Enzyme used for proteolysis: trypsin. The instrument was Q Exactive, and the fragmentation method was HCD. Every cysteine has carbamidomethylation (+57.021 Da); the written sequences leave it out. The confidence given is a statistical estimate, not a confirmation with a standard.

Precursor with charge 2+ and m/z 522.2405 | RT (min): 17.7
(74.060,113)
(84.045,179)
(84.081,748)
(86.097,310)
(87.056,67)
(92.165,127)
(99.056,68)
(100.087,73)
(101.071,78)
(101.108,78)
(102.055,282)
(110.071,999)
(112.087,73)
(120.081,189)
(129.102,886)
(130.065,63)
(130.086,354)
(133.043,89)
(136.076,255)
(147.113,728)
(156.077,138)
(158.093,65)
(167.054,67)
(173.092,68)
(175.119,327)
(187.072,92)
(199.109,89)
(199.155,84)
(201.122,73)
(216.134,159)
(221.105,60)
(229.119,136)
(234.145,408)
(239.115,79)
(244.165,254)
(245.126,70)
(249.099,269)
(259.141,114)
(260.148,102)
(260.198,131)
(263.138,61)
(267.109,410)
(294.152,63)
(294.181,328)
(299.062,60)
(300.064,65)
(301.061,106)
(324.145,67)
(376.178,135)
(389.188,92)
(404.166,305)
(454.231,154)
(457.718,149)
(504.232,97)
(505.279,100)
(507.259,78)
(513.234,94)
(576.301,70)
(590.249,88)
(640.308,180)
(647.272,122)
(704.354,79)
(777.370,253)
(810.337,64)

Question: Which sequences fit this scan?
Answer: [Acetyl]-SHHWGYSK
Reliability: near certain

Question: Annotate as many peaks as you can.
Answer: 84.081 is immonium K-NH3, 101.108 is immonium K, 102.055 is a1, 110.071 is immonium H, 129.102 is y1-H2O, 130.086 is y1-NH3, 136.076 is immonium Y, 147.113 is y1, 216.134 is y2-H2O, 234.145 is y2, 239.115 is a2, 249.099 is b2-H2O, 267.109 is b2, 324.145 is int. HW, 376.178 is a3, 389.188 is y6++, 404.166 is b3, 454.231 is y4, 457.718 is y7++, 513.234 is prec-H2O++, 590.249 is b4, 640.308 is y5, 647.272 is b5, 777.370 is y6, 810.337 is b6

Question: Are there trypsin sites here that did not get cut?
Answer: No, none.

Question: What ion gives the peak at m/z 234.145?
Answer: The m/z 234.145 peak is y2, meaning the last 2 residues (SK), charge 1+.

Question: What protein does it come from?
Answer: Carbonic anhydrase 2 (Ca2, P00920), residues 2 to 9; the same sequence is also encoded elsewhere (other genes: 1).

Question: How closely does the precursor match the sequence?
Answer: With a calculated m/z of 522.2383, the error comes to +4.2 ppm.